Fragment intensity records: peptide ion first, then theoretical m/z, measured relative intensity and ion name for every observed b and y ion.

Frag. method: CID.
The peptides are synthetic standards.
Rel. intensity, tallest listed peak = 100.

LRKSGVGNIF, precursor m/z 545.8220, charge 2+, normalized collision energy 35
(166.086, 3) [y1]
(270.192, 7) [b2]
(279.170, 7) [y2]
(321.208, 2) [b6++]
(349.719, 2) [b7++]
(398.287, 49) [b3]
(406.741, 16) [b8++]
(411.229, 3) [y8++]
(450.235, 38) [y4]
(463.283, 100) [b9++]
(485.319, 6) [b4]
(489.280, 6) [y9++]
(606.325, 2) [y6]
(641.409, 26) [b6]
(693.357, 3) [y7]
(698.431, 9) [b7]
(812.474, 17) [b8]
(821.452, 7) [y8]
(925.558, 5) [b9]

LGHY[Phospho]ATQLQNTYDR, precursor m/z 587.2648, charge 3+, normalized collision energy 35
(175.119, 3) [y1]
(227.108, 2) [y3++]
(276.104, 1) [b4++]
(277.632, 2) [y4++]
(290.146, 4) [y2]
(308.172, 1) [b3]
(334.654, 3) [y5++]
(398.683, 11) [y6++]
(426.176, 24) [b7++]
(453.209, 23) [y3]
(455.225, 32) [y7++]
(482.718, 44) [b8++]
(519.254, 8) [y8++]
(546.747, 100) [b9++]
(551.201, 18) [b4]
(554.257, 29) [y4]
(569.778, 64) [y9++]
(603.769, 12) [b10++]
(605.297, 1) [y10++]
(622.238, 4) [b5]
(654.293, 19) [b11++]
(668.300, 93) [y5]
(723.286, 8) [b6]
(726.811, 7) [y11++]
(735.824, 4) [b12++]
(793.338, 5) [b13++]
(795.341, 2) [y12++]
(796.358, 41) [y6]
(851.345, 34) [b7]
(909.442, 15) [y7]
(964.429, 19) [b8]
(1092.487, 4) [b9]

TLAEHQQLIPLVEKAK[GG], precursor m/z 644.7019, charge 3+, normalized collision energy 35
(215.139, 2) [b2]
(404.701, 6) [b7++]
(415.219, 2) [b4]
(449.771, 100) [y7++]
(460.288, 3) [y3]
(461.243, 29) [b8++]
(506.313, 5) [y8++]
(517.785, 34) [b9++]
(552.278, 1) [b5]
(566.311, 5) [b10++]
(589.330, 6) [y4]
(622.854, 7) [b11++]
(626.885, 6) [y10++]
(688.399, 12) [y5]
(736.909, 4) [b13++]
(801.483, 5) [y6]
(808.395, 3) [b7]
(823.965, 1) [y13++]
(836.475, 1) [b15++]
(859.483, 17) [y14++]
(898.536, 83) [y7]
(921.479, 21) [b8]
(1011.620, 2) [y8]
(1034.563, 34) [b9]

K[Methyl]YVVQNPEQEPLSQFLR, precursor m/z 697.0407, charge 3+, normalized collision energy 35
(288.203, 2) [y2]
(373.713, 2) [b6++]
(405.250, 4) [b3]
(422.240, 5) [b7++]
(430.753, 47) [y7++]
(435.271, 8) [y3]
(486.761, 14) [b8++]
(495.274, 6) [y8++]
(504.318, 6) [b4]
(550.790, 34) [b9++]
(559.304, 11) [y9++]
(563.330, 8) [y4]
(615.312, 100) [b10++]
(623.825, 1) [y10++]
(632.377, 10) [b5]
(650.362, 17) [y5]
(663.838, 10) [b11++]
(672.351, 25) [y11++]
(720.380, 5) [b12++]
(729.373, 11) [y12++]
(746.420, 25) [b6]
(763.446, 9) [y6]
(793.402, 3) [y13++]
(827.925, 9) [b14++]
(842.936, 3) [y14++]
(843.472, 3) [b7]
(860.499, 73) [y7]
(892.471, 1) [y15++]
(901.460, 9) [b15++]
(958.002, 22) [b16++]
(972.515, 13) [b8]
(989.541, 19) [y8]
(1100.573, 7) [b9]
(1117.600, 17) [y9]
(1229.616, 18) [b10]

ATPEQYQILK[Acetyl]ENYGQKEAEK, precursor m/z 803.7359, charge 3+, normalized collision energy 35
(789.410, 6) [y7]
(941.981, 12) [y15++]
(1006.010, 12) [y16++]
(1070.531, 18) [y17++]
(1119.058, 100) [y18++]